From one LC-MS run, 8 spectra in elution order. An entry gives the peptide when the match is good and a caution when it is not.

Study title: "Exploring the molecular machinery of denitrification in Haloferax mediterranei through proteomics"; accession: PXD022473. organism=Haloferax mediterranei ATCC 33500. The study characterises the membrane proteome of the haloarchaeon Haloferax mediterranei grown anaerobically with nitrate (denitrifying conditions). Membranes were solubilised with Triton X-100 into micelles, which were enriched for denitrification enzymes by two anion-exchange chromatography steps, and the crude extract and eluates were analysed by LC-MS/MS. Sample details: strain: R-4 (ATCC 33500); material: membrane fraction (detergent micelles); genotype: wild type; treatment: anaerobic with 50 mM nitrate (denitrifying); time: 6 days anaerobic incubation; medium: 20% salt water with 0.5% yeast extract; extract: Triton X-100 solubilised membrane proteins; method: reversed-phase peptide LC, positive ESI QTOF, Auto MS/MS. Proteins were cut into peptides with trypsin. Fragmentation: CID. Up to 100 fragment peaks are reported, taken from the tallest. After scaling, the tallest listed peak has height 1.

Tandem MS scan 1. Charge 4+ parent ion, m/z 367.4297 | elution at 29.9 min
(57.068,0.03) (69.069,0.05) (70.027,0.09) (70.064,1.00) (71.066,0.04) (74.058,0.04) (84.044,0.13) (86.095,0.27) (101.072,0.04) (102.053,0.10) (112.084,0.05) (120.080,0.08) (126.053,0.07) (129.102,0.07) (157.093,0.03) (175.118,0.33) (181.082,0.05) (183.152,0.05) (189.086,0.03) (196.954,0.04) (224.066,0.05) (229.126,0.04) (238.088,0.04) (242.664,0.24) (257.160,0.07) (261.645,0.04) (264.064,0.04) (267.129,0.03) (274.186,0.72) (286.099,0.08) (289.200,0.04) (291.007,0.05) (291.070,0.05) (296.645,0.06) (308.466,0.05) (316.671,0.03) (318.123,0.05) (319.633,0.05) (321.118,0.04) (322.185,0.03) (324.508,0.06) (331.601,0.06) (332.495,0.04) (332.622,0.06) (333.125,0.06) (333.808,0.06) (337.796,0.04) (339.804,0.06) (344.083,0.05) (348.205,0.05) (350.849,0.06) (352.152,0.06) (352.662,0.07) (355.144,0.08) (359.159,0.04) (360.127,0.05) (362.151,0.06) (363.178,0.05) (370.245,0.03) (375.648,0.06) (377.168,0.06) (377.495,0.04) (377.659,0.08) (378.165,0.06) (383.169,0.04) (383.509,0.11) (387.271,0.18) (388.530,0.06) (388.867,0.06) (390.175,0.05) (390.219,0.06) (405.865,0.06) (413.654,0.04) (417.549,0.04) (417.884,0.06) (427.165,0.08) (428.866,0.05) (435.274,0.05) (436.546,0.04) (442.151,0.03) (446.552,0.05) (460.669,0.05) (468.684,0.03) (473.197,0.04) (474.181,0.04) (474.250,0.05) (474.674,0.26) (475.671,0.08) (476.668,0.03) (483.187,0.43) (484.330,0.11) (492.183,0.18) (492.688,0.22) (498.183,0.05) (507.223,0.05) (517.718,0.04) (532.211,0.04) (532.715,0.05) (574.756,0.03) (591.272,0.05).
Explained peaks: none made
ID: none found

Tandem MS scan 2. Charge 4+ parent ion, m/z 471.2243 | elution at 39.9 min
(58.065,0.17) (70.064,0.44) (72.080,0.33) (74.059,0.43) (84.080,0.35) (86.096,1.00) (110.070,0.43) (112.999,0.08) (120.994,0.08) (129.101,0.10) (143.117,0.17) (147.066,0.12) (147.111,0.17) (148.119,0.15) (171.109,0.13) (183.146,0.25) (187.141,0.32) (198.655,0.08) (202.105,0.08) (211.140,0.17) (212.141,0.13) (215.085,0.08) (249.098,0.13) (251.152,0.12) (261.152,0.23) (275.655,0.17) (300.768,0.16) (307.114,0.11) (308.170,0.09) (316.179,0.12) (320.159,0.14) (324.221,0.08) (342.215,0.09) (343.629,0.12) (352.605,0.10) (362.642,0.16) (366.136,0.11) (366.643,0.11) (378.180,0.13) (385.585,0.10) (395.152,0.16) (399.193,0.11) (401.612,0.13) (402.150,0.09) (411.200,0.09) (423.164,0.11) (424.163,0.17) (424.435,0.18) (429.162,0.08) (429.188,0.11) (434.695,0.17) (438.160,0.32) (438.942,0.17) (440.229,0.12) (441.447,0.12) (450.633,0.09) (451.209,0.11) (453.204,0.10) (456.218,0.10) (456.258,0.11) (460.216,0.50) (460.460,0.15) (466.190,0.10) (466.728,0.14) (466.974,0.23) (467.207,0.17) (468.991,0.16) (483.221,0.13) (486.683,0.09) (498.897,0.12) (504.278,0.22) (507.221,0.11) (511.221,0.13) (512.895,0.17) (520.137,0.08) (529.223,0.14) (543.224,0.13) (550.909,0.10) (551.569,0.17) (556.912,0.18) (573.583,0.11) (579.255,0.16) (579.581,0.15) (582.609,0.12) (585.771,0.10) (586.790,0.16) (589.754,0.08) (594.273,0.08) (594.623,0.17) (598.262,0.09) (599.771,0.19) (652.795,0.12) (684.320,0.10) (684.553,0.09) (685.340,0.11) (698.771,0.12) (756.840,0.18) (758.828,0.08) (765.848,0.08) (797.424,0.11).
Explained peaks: imm(L/I) (86.096) | imm(P) (70.064) | imm(H) (110.070) | y1 2+ (74.059) | imm(K-NH3) (84.080) | imm(V) (72.080) | b8 2+ (438.160) | a2 (187.141) | prec-NH3 4+ (466.974) | y9 2+ (504.278) | b11 2+ (599.771) | y14-H2O 2+ (756.840) | y1 (147.111) | b16 3+ (579.255) | b10 2+ (543.224) | y12 2+ (652.795) | b6 2+ (366.136) | y7 (797.424) | y6 (684.320) | y1-H2O (129.101) | y4 (456.218) | b9 2+ (486.683) | y14 2+ (765.848) | b8-H2O 2+ (429.162) | y16 3+ (594.273)
ID: TLHPEDGSPIIVEHGDK, carrying a calcium ion in place of two protons (+37.947 Da) at an undetermined site, fairly high, 90%
Protein match: Membrane protein (aniA, I3R6M2)
Organism: Haloferax mediterranei

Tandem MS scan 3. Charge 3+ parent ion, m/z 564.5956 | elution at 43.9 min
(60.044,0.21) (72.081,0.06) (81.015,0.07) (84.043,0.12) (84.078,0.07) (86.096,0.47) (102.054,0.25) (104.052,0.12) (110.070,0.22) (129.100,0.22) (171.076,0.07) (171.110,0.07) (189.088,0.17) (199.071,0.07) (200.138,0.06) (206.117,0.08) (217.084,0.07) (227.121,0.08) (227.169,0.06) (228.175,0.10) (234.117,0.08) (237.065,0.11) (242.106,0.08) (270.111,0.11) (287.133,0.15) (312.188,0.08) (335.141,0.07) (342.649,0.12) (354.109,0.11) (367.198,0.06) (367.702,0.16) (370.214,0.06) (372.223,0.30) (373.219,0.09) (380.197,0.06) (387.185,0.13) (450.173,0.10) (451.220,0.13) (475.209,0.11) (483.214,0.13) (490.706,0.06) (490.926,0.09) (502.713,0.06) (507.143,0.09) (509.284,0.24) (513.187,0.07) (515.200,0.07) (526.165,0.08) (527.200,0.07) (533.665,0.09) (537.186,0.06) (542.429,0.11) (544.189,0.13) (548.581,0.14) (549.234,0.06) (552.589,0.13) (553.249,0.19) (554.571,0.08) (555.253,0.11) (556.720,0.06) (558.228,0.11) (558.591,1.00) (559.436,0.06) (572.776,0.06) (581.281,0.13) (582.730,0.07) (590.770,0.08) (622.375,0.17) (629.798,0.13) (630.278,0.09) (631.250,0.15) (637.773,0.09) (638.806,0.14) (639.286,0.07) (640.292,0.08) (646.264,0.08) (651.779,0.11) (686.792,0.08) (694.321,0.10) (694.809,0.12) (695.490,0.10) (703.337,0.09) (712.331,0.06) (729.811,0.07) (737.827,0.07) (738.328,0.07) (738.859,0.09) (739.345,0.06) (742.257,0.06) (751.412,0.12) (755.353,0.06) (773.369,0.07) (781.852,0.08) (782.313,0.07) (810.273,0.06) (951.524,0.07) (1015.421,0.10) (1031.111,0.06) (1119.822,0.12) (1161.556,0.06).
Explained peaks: none made
ID: not identified

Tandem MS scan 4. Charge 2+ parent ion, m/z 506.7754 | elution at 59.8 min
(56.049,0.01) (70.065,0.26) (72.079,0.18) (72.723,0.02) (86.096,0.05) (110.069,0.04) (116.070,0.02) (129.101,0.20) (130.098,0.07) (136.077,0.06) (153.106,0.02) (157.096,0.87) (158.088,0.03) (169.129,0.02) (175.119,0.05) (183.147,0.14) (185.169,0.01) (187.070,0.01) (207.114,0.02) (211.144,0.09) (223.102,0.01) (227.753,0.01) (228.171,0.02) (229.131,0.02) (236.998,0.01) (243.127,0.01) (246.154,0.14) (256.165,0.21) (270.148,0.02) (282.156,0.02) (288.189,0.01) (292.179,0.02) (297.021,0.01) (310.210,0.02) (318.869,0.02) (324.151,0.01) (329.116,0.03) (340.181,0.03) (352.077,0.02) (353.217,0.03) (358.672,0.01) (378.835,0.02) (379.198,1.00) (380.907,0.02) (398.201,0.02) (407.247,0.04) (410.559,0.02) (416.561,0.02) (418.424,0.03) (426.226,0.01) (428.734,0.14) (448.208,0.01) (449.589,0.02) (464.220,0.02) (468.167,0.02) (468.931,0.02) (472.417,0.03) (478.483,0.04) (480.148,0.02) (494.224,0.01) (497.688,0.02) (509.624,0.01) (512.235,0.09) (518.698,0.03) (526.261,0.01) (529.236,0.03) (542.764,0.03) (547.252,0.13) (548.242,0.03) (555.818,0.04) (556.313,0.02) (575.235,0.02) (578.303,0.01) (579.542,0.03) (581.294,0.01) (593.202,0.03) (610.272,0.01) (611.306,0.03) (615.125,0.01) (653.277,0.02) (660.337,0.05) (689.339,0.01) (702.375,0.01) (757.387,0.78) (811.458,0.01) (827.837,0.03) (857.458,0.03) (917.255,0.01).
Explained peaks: y7 2+ (379.198) | b1 (157.096) | y7 (757.387) | imm(P) (70.065) | b2 (256.165) | a1 (129.101) | imm(V) (72.079) | y2 (246.154) | int PI-CO (183.147) | y8 2+ (428.734) | y5 (547.252) | int PI (211.144) | int PIEGD (512.235) | imm(L/I) (86.096) | y1 (175.119) | y6 (660.337) | b3 (353.217) | y5-H2O (529.236) | a2 (228.171) | y2-NH3 (229.131) | int VPI (310.210) | int EG (187.070)
ID: [Carbamyl]-IVPIEGDAR, fairly high, 90%
Monoisotopic mass: 1011.5349 Da
Error: +1.3 ppm
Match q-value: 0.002
Protein match: C4-dicarboxylate ABC transporter substrate-binding protein (imp, I3R8S8)
Organism: Haloferax mediterranei

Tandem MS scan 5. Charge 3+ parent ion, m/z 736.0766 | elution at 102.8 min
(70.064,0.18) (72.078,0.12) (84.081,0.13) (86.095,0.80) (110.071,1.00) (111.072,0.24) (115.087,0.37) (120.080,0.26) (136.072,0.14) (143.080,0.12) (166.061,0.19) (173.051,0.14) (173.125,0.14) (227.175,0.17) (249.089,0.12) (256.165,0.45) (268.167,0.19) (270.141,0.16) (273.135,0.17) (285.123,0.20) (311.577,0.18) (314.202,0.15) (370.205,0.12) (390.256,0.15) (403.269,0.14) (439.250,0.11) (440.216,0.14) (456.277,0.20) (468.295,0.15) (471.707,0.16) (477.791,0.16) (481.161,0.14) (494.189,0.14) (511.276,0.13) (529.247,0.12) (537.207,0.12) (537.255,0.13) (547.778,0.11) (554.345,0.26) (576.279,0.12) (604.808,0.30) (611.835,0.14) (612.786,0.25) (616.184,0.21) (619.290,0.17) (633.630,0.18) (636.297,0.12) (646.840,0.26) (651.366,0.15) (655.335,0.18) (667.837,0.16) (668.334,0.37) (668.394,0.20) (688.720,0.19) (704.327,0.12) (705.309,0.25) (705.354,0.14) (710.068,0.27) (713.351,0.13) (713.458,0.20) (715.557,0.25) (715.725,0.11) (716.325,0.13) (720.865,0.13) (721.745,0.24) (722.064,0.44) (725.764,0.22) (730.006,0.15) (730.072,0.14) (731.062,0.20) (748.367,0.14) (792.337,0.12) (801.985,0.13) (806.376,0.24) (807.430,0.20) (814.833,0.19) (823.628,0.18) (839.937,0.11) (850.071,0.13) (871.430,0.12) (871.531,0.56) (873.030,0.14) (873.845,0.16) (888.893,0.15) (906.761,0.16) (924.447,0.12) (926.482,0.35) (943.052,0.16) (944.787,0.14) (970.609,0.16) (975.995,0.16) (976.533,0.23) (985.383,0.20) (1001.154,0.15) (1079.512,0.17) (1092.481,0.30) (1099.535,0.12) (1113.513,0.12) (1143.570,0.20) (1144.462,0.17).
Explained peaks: imm(H) (110.071) | imm(L/I) (86.095) | y9 (871.531) | b2 (256.165) | a1 (115.087) | b11 2+ (668.334) | y17 2+ (926.482) | y11 2+ (554.345) | y7 (713.458) | y15 2+ (807.430) | b4 (456.277) | y13 2+ (668.394) | y10 (970.609) | prec-H2O 3+ (730.072) | imm(Y) (136.072) | y12 2+ (611.835) | b7 (871.430) | b1 (143.080) | imm(V) (72.078) | b9 (1099.535)
ID: [Carbamyl]-VLVTHYDLDHVGTLAALGLR, fairly high, 85%
Monoisotopic mass: 2205.1906 Da
Error: +7.9 ppm
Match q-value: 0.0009
Protein match: MBL fold metallo-hydrolase (gloB, I3R3E3)
Organism: Haloferax mediterranei

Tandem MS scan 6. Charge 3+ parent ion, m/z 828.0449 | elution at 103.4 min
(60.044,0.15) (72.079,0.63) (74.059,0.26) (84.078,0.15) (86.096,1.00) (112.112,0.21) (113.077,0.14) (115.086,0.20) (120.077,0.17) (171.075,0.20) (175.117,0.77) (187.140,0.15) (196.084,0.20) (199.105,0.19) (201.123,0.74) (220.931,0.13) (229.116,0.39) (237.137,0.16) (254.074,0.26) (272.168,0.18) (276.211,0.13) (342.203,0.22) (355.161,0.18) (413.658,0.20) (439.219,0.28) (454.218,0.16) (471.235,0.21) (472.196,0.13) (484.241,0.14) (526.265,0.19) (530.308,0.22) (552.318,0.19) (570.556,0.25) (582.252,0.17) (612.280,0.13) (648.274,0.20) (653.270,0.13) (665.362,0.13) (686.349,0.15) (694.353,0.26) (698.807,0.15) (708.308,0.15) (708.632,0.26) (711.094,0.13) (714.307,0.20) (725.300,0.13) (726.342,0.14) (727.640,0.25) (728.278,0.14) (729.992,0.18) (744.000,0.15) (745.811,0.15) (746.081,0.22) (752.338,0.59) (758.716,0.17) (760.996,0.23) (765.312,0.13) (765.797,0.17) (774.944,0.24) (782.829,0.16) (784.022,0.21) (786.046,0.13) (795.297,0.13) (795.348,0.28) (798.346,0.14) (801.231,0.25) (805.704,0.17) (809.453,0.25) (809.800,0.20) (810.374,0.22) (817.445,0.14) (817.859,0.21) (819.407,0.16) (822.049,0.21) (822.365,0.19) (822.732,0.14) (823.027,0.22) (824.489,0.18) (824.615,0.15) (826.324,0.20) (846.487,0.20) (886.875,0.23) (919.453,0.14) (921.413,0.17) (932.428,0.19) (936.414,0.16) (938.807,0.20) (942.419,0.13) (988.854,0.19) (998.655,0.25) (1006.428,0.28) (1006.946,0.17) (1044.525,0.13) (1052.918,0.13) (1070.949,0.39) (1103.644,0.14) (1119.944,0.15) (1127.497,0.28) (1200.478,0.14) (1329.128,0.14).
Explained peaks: imm(L/I) (86.096) | y1 (175.117) | a2 (201.123) | imm(V) (72.079) | b2 (229.116) | y18 2+ (1070.949) | y17 2+ (1006.428) | y19 2+ (1127.497) | b3 (342.203) | b4 (471.235) | prec-NH3 3+ (822.365) | b10 2+ (582.252) | imm(F) (120.077)
ID: DIIEADAFIHVGEDFQPWADR + a potassium ion in place of a proton (+37.956 Da) (site open), very low, 30%

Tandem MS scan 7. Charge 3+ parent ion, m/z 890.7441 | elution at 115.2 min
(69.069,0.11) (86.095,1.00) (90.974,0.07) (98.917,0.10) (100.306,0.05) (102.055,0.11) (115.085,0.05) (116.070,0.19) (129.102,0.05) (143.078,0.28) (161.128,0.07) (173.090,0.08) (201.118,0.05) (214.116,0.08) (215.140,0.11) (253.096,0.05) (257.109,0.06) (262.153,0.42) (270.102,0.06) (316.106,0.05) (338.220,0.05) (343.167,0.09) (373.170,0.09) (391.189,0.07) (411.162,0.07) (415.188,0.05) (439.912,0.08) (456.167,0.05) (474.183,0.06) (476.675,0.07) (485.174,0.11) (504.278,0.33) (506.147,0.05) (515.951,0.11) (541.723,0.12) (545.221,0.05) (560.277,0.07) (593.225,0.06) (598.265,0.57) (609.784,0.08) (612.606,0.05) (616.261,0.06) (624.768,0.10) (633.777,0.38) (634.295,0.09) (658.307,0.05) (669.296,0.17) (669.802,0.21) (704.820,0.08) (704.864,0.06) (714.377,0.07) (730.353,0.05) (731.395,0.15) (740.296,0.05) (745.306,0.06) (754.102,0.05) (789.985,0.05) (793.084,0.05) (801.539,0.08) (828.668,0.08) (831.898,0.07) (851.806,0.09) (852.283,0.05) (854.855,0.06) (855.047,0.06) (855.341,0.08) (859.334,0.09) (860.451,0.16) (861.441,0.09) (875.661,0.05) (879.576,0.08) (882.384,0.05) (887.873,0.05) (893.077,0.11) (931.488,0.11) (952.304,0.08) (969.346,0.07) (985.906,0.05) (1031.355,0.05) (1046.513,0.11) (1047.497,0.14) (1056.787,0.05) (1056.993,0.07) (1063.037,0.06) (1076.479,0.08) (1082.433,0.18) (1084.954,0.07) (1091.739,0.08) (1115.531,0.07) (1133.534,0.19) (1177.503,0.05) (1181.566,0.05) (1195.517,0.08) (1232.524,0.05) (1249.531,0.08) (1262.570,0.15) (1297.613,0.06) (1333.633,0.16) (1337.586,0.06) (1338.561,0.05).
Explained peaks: imm(L/I) (86.095) | y2 (262.153) | y4 (504.278) | y10 (1133.534) | b10 (1082.433) | y12 (1333.633) | y7 (860.451) | y11 (1262.570) | y6 (731.395) | y8 (931.488) | imm(E) (102.055) | y9 (1046.513) | int AAA (214.116) | b12-NH3 (1249.531) | b11 (1195.517) | b9 (969.346) | y3 (391.189) | y20 2+ (1056.993) | y10-H2O (1115.531) | y6-NH3 (714.377) | b4-H2O (411.162) | b13 (1337.586) | b11-H2O (1177.503) | b7-NH3 (740.296) | y12-H2O 2+ (658.307)
ID: QDGQEQAD[Dehydrated]DIIAAAESDAENILESR, very low, 30% or QDGQEQADD[Dehydrated]IIAAAESDAENILESR, very low, 30% or QD[Dehydrated]GQEQADDIIAAAESDAENILESR, very low, 25% or QDGQE[Dehydrated]QADDIIAAAESDAENILESR, very low, 5%
Protein match: A-type ATP synthase subunit E (atpE, I3R1C8)
Organism: Haloferax mediterranei

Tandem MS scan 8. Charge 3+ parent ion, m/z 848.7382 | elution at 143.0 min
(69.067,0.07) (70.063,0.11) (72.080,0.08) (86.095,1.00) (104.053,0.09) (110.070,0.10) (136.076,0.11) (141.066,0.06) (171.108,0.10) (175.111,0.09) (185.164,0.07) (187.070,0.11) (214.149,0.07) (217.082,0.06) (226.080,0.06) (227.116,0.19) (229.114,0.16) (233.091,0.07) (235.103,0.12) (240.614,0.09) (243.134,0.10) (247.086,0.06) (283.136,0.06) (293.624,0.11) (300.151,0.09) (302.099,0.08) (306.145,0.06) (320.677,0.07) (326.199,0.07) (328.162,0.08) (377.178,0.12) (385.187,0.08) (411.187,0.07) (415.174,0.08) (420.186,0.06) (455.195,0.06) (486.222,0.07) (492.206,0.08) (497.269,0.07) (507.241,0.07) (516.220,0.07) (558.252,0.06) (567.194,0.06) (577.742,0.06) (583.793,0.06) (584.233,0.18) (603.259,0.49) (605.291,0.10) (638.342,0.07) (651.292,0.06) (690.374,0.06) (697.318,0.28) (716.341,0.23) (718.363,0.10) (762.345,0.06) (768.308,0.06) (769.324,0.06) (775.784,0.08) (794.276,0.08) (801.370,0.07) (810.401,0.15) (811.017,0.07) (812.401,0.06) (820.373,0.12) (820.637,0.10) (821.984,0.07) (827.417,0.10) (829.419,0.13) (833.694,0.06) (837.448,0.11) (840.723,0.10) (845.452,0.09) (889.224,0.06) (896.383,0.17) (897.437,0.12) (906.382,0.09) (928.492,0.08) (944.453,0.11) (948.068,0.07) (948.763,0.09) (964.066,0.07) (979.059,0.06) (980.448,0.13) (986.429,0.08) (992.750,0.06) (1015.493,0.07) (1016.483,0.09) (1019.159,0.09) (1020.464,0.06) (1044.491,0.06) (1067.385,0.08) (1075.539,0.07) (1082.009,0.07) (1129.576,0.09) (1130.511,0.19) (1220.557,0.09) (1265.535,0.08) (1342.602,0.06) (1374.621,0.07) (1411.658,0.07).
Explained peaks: imm(L/I) (86.095) | y6 (603.259) | b7 (697.318) | y7 (716.341) | y2 (227.116) | y11 (1130.511) | b6 (584.233) | b8 (810.401) | y8 (829.419) | b9 (897.437) | y9 (944.453) | imm(P) (70.063) | imm(H) (110.070) | imm(M) (104.053) | y3 (328.162) | int DAD (302.099) | y4 (385.187) | y5 (516.220) | y10 (1015.493) | y14-H2O (1411.658) | b5 (455.195) | int SFA (306.145) | b10 (1044.491)
ID: GDPANEILSFAGEIDADLISMGTHA, high, 99%
Monoisotopic mass: 2543.1850 Da
Error: +3.1 ppm
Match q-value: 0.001
Protein match: Universal stress protein (uspA, I3R6W5)
Organism: Haloferax mediterranei
Specificity: one end was not made by the enzyme